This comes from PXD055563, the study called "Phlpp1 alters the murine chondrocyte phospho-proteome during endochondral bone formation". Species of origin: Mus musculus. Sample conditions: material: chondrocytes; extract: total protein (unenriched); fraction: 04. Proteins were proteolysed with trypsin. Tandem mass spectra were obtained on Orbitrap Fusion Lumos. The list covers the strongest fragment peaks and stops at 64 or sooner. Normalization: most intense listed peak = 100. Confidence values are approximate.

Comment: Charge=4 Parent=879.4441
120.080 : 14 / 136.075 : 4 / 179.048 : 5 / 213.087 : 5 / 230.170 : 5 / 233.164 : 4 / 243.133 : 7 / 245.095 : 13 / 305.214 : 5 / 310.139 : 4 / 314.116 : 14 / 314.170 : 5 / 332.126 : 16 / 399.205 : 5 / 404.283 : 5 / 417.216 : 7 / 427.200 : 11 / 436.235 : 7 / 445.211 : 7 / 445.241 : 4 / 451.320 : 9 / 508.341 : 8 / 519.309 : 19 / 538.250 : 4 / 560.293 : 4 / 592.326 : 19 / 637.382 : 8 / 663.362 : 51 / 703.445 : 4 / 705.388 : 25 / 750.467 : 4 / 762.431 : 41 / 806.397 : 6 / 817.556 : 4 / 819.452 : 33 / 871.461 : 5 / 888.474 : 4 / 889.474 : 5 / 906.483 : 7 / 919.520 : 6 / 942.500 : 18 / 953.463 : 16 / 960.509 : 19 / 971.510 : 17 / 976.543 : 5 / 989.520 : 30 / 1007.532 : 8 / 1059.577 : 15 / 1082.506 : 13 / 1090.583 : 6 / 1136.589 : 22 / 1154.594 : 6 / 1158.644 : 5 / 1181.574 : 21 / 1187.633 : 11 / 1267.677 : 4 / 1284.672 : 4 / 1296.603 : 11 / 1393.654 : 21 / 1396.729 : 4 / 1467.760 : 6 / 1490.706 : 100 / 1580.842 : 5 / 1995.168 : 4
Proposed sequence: [+304.2071]-GTEAVGSTFLEAIPM[+15.9949]SLPPDVEFNRPFLC[+57.0215] (0.80) / [+304.2071]-GTEAVGSTFLEAIP[+15.9949]MSLPPDVEFNRPFLC[+57.0215] (0.15)
Protein: Alpha-1-antiproteinase (SERPINA1, P34955)
Location: 366-394
Species: Bos taurus
Measured neutral mass: 3513.747 Da
Fragment matches under the best match:
- 179.048: y1 +C[+57.0215]
- 806.397: y6
- 953.463: y7 +F
- 1082.506: y8 +E
- 1181.574: y9 +V
- 1296.603: y10 +D
- 1393.654: y11 +P
- 1490.706: y12 +P
- 592.326: b3 +[+304.2071]-GTE
- 663.362: b4 +A
- 762.431: b5 +V
- 819.452: b6 +G
- 906.483: b7 +S
- 1007.532: b8 +T
- 1154.594: b9 +F
- 1267.677: b10 +L
- 1396.729: b11 +E
- 1467.760: b12 +A
- 1580.842: b13 +I
- 888.474: b7-H2O
- 989.520: b8-H2O
- 1136.589: b9-H2O
- 213.087: internal-PD
- 243.133: internal-LE
- 245.095: internal-PM[+15.9949]
- 310.139: internal-PPD
- 314.116: internal-PM[+15.9949]S-H2O
- 314.170: internal-LEA
- 332.126: internal-PM[+15.9949]S
- 445.211: internal-IPM[+15.9949]S
- 538.250: internal-PPDVE
- 120.080: imm. F
- 305.214: tag ion
- 889.474: b7-H2O isotope